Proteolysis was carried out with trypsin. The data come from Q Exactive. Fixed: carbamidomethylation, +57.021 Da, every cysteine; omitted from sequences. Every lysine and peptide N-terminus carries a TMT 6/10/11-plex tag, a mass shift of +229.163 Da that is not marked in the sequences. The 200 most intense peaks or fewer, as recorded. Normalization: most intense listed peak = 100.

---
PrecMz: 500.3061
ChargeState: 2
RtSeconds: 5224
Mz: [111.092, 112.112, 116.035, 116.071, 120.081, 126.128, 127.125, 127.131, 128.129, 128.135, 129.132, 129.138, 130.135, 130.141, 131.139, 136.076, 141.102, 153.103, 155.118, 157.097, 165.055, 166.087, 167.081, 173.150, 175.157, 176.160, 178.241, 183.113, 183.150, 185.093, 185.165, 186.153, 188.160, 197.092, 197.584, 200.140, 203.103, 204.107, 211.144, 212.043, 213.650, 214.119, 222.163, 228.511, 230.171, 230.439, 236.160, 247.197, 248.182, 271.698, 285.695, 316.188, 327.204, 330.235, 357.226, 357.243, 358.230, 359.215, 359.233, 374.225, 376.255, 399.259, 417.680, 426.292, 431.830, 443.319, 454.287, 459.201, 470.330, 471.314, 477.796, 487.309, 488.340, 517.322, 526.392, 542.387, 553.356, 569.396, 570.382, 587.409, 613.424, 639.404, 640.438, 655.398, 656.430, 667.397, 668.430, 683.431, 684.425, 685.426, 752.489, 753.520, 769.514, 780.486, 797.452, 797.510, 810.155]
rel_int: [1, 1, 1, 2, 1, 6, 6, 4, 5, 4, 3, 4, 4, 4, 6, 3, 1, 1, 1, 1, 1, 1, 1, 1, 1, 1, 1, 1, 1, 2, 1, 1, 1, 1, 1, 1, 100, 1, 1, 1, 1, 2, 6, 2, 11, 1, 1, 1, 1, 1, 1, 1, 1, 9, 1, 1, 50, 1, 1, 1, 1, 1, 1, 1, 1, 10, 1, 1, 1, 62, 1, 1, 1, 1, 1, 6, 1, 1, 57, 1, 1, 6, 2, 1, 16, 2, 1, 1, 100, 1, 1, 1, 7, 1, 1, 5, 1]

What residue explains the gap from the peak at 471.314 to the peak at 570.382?
The residue matching the gap of 99.068 is valine (V), residue mass 99.068.

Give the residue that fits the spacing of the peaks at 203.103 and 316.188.
Between the peaks lies a gap of 113.085, matching leucine or isoleucine (L/I), for which the residue mass is 113.084.

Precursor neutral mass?
From (m/z − 1.00728) × 2 we get 998.598 Da.

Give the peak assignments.
reporter ion 126.128, reporter ion 127.125, reporter ion 127.131, reporter ion 128.129, reporter ion 128.135, reporter ion 129.132, reporter ion 129.138, reporter ion 130.135, reporter ion 130.141, reporter ion 131.139, internal IP-CO 183.150, y2-H2O 185.093, y2 203.103, y2 M+1 204.107, internal IP 211.144, internal VN 214.119, intact tag 230.171, y3 316.188, internal IVN 327.204, a1 330.235, b1 358.230, b1 M+1 359.233, a2 443.319, b2-NH3 454.287, b2 471.314, a3 542.387, b3-NH3 553.356, b3 570.382, a4 656.430, b4-NH3 667.397, b4 684.425, b4 M+1 685.426, a5 769.514, b5-NH3 780.486, b5 797.510

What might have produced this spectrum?
QIVNIPS
Confidence: 95%

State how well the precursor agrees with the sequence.
The expected m/z is 500.3054, making the error +1.3 ppm.

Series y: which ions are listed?
y2 and y3.

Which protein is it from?
Small ribosomal subunit protein uS4A (RPS9A, O13516), residues 139 to 145; the same sequence is also encoded elsewhere (other genes: 1).

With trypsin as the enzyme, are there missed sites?
No missed sites.